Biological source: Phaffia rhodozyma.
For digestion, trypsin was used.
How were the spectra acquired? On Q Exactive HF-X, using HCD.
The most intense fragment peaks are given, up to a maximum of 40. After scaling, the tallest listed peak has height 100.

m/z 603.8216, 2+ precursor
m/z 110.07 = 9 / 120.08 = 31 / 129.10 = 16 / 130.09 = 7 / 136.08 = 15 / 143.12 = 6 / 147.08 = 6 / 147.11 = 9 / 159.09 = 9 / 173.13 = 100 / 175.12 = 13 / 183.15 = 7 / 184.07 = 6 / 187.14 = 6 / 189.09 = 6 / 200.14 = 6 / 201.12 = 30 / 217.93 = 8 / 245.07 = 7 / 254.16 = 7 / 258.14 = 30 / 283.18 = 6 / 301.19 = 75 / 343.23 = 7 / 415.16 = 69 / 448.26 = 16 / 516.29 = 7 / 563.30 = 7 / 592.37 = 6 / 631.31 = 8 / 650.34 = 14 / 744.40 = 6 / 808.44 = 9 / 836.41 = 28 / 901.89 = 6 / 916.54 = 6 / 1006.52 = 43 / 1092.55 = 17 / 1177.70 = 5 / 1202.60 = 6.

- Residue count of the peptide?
  11 residues long.

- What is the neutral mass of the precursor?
  The neutral mass is 1205.629 Da, from (m/z − 1.00728) × 2.

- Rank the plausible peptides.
    TVGLWSSELSK: 99%

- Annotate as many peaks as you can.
  y1-18 at 129.10, y1-17 at 130.09, y1 at 147.11, imm W at 159.09, a2 at 173.13, b2 at 201.12, b3 at 258.14, y5 at 563.30, y6 at 650.34, y7 at 836.41, y9 at 1006.52